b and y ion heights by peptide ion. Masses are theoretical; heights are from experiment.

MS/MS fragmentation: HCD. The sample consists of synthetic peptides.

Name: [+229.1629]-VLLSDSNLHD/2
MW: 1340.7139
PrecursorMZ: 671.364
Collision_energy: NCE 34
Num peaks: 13
134.04 2 y1
271.10 100 y2
329.24 25 b1
384.19 6 y3
442.32 21 b2
555.41 30 b3
585.26 11 y5
604.85 18 b9 2+
642.44 10 b4
757.47 33 b5
844.50 19 b6
958.54 69 b7
1071.62 37 b8

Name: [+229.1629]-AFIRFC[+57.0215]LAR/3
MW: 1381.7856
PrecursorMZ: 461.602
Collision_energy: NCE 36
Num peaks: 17
175.12 100 y1
246.16 17 y2
301.21 33 b1
333.67 3 y5 2+
359.24 51 y3
411.72 4 y6 2+
432.77 7 b5 2+
448.28 98 b2
468.27 7 y7 2+
512.78 42 b6 2+
519.27 52 y4
541.80 14 y8 2+
561.36 30 b3
569.33 27 b7 2+
604.84 36 b8 2+
666.34 72 y5
1024.56 9 b6

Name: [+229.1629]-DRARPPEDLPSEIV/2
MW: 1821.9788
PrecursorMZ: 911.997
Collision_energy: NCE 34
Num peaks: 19
118.09 1 y1
231.17 3 y2
345.20 15 b1
501.30 4 b2
526.30 15 b7 2+
544.30 9 y5
572.34 1 b3
583.81 100 b8 2+
640.35 5 b9 2+
657.38 6 y6
688.88 2 b10 2+
728.44 7 b4
732.39 1 b11 2+
739.90 11 y13 2+
796.92 15 b12 2+
853.46 6 b13 2+
1095.56 5 y10
1166.61 3 b8
1322.70 2 y12

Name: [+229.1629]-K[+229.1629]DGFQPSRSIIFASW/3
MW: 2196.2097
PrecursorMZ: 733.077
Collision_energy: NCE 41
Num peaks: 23
205.10 100 y1
292.13 76 y2
294.22 4 b1 2+
351.73 79 b2 2+
380.24 14 b3 2+
453.78 21 b4 2+
517.81 52 b5 2+
566.33 4 b6 2+
587.43 9 b1
609.85 11 b7 2+
687.90 24 b8 2+
702.46 31 b2
731.41 26 b9 2+
759.48 7 b3
787.96 42 b10 2+
844.50 35 b11 2+
906.54 7 b4
918.03 25 b12 2+
953.55 11 b13 2+
997.07 4 b14 2+
1034.60 15 b5
1163.62 13 y10
1495.77 5 y13

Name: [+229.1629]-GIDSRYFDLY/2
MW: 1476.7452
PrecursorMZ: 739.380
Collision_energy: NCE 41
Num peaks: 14
182.08 9 y1
287.19 18 b1
295.17 5 y2
379.72 22 b5 2+
400.28 19 b2
461.25 2 b6 2+
515.30 100 b3
534.79 6 b7 2+
592.30 68 b8 2+
602.33 16 b4
648.84 2 b9 2+
963.46 53 y7
1078.48 2 y8
1183.59 2 b8

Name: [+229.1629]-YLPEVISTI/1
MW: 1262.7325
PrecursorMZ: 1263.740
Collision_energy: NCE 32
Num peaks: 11
233.15 1 y2
393.23 75 b1
506.32 100 b2
603.37 2 b3
732.41 49 b4
758.43 7 y7
831.48 54 b5
871.51 2 y8
944.57 29 b6
1031.60 11 b7
1132.65 3 b8

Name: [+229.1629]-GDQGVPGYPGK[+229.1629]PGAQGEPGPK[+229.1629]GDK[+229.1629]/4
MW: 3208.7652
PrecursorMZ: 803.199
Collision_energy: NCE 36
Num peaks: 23
376.28 29 y1
402.22 29 b2
501.82 12 y5 2+
548.32 12 y3
578.86 100 y7 2+
587.30 29 b4
671.89 12 y9 2+
686.37 76 b5
736.43 53 y16 3+
757.92 65 b11 2+
799.95 6 y12 2+
840.44 18 b7
842.14 47 y19 3+
848.48 65 y13 2+
945.51 12 b23 3+
1002.63 6 y5
1003.50 29 b8
1027.10 12 y14 2+
1027.54 29 b17 2+
1104.14 18 y16 2+
1156.71 24 y7
1185.67 12 y17 2+
1262.71 12 y19 2+

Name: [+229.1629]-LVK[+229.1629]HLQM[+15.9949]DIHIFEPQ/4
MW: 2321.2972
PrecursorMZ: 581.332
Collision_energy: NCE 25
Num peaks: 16
147.08 10 y1
244.13 63 y2
373.17 2 y3
393.27 2 b6 3+
468.82 3 b4 2+
480.62 2 b8 3+
518.31 3 b9 3+
525.37 2 b5 2+
564.00 37 b10 3+
601.70 20 b11 3+
650.72 20 b12 3+
693.73 100 b13 3+
720.43 7 b8 2+
726.08 6 b14 3+
776.97 5 b9 2+
845.50 4 b10 2+

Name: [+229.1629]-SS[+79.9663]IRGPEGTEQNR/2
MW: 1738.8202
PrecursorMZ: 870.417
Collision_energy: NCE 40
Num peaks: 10
175.12 100 y1
289.16 19 y2
317.20 35 b1
417.22 67 y3
546.26 7 y4
628.82 29 y11 2+
704.33 76 y6
726.34 8 b11 2+
930.43 32 y8
987.45 74 y9

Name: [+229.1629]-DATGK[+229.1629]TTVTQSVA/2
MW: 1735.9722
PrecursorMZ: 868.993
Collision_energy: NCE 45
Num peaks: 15
189.12 4 y2
345.20 100 b1
416.23 33 b2
516.81 25 b6 2+
517.28 25 b3
567.33 46 b7 2+
574.30 14 b4
616.87 21 b8 2+
667.39 15 b9 2+
731.42 10 b10 2+
774.94 2 b11 2+
931.56 6 b5
1032.61 4 b6
1133.66 4 b7
1232.73 1 b8

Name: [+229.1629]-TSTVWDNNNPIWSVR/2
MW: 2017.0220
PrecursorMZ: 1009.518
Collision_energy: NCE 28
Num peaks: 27
175.12 30 y1
274.19 5 y2
331.22 30 b1
361.22 26 y3
418.25 20 b2
519.30 30 b3
547.30 21 y4
618.37 65 b4
660.38 2 y5
757.44 35 y6
804.45 23 b5
871.48 10 y7
919.47 100 b6
985.52 9 y8
1033.52 7 b7
1099.56 90 y9
1147.56 8 b8
1214.59 20 y10
1261.60 28 b9
1358.65 2 b10
1400.67 38 y11
1471.74 13 b11
1499.74 9 y12
1600.79 5 y13
1657.82 5 b12
1687.82 8 y14
1843.92 4 b14

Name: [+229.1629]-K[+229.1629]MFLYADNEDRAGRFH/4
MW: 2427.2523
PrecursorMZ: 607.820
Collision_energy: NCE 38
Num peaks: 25
156.08 100 y1
294.22 13 b1 2+
303.15 4 y2
359.74 13 b2 2+
372.21 11 y6 2+
429.72 9 y7 2+
433.27 29 b3 2+
489.81 28 b4 2+
516.27 3 y4
551.26 12 y9 2+
571.35 19 b5 2+
587.30 7 y5
587.43 4 b1
606.86 6 b6 2+
614.66 2 b11 3+
664.38 30 b7 2+
718.47 2 b2
721.40 7 b8 2+
725.83 2 y12 2+
743.41 2 y6
758.40 6 b15 3+
782.37 3 y13 2+
785.92 4 b9 2+
843.43 3 b10 2+
865.54 2 b3

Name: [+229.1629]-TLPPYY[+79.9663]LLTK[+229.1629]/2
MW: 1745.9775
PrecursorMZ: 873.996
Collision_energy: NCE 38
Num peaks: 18
331.22 93 b1
376.28 25 y1
444.30 100 b2
477.32 26 y2
541.35 3 b3
590.41 19 y3
603.82 12 y7 2+
652.35 42 y8 2+
703.49 10 y4
801.47 3 b5
946.52 6 y5
1044.50 2 b6
1109.58 4 y6
1157.58 1 b7
1206.64 14 y7
1270.67 1 b8
1303.69 38 y8
1416.77 2 y9